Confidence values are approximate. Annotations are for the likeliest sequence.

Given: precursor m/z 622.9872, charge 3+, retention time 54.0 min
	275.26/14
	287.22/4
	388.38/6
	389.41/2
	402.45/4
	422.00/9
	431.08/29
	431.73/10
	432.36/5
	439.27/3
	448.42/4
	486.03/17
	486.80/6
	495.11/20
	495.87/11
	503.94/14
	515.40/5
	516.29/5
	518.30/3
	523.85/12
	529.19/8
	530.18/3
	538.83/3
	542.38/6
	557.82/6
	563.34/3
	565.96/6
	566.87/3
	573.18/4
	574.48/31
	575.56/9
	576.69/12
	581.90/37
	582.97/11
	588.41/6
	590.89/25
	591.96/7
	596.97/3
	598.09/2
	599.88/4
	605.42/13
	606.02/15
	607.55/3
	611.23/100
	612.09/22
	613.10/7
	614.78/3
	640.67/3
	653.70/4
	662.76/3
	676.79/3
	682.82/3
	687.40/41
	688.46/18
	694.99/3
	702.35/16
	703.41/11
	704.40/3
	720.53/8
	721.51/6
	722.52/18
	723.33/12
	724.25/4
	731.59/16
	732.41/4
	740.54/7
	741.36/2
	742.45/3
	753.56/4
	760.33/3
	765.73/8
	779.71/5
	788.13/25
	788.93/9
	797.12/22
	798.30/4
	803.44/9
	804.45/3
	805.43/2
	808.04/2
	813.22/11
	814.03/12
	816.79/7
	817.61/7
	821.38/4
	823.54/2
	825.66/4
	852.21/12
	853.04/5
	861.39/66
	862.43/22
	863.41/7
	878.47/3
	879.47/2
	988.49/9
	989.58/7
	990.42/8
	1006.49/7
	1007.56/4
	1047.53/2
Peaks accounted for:
y(3)	275.26
y(4)	388.38
y(5)	516.29
y(7)	687.40
y(8)	861.39
y(10)(2+)	523.85
y(11)(2+)	574.48
y(15)(2+)	813.22
b(6)	720.53
b(7)	821.38
b(8)	878.47
b(9)	1006.49
b(9)(2+)	503.94
b(10)(2+)	590.89
b(14)(2+)	797.12
b(6)-H2O	702.35
b(7)-H2O	803.44
b(9)-H2O	988.49
b(10)-H2O(2+)	581.90
b(13)-H2O(2+)	731.59
b(14)-H2O(2+)	788.13
y(7) M+1	688.46
y(8) M+1	862.43
b(8) M+1	879.47
b(9) M+1	1007.56
Candidate peptides:
1. EIVHLQTGQC(+71.04)GNQIGAK (prob. 90%)
PTMs: propionamide on C10
Explained intensity: 42%
Bonds covered: 9 of 16
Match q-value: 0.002
Observed mass: 1865.940 Da
Order not fixed by the main ion series: E1-I2, V3-Q6, G11-N12, G15-K17

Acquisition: Organism of origin: Magallana gigas. Sample conditions: material: gill mitochondria; extract: phosphoprotein-enriched mitochondrial proteins. Proteolysis: trypsin. How were the ions fragmented? By CID. Fragments were measured at unit resolution, so match them within 0.5 m/z.